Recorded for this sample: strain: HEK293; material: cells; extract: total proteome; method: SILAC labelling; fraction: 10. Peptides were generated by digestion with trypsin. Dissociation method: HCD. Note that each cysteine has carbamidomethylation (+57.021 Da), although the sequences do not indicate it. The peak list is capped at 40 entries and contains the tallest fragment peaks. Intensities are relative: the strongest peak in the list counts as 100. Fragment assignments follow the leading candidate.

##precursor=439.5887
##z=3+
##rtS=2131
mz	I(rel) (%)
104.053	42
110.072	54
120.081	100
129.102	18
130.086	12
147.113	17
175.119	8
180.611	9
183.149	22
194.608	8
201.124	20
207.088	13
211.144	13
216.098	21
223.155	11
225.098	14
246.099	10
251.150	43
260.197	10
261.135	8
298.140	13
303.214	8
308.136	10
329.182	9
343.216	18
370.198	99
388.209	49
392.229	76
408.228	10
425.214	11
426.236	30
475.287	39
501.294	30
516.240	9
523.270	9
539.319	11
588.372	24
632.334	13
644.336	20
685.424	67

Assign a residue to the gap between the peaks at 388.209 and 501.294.
A residue mass of 113.084, that of leucine or isoleucine (L/I), matches the observed gap of 113.085.

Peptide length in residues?
It contains 11 residues.

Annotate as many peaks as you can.
* 147.113 = y1
* 260.197 = y2
* 475.287 = y4
* 588.372 = y5
* 685.424 = y6
* 343.216 = y6²⁺
* 251.150 = b2
* 388.209 = b3
* 194.608 = b3²⁺
* 501.294 = b4
* 632.334 = b5
* 129.102 = y1-H2O
* 130.086 = y1-NH3
* 370.198 = b3-H2O
* 223.155 = a2
* 183.149 = int PL-CO
* 201.124 = int LS
* 211.144 = int PL
* 216.098 = int SQ
* 329.182 = int LSQ
* 426.236 = int PLSQ
* 539.319 = int PLSQI
* 104.053 = immonium M
* 110.072 = immonium H

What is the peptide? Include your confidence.
1. HIHLMPLSQIK - 99%

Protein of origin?
Protein ECT2 (ECT2, Q9H8V3), residues 729 to 739.

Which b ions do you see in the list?
b2, b3, b4 and b5.